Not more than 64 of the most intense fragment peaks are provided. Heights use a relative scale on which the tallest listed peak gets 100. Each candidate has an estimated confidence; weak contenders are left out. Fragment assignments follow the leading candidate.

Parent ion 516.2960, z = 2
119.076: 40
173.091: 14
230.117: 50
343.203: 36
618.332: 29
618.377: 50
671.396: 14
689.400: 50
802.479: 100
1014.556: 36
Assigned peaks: 689.400 = y6, 802.479 = y7, 230.117 = b3, 343.203 = b4, 671.396 = y6-H2O
Rank 1: ASALAKVRES 60%; TQLATAASLR 5%
Measured neutral mass: 1030.577 Da

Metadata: A mycobacterial DNA-binding protein with a long lysine-rich intrinsically disordered region was analysed for post-translational modifications by limited trypsin proteolysis. The native mycobacterial protein was compared with a recombinant version expressed in E. coli, which lacked the lysine methylation. Purified protein subjected to limited proteolysis with trypsin; peptides analysed by LC-MS/MS on a TripleTOF 5600. enzyme=trypsin. The spectra were recorded on TripleTOF 5600.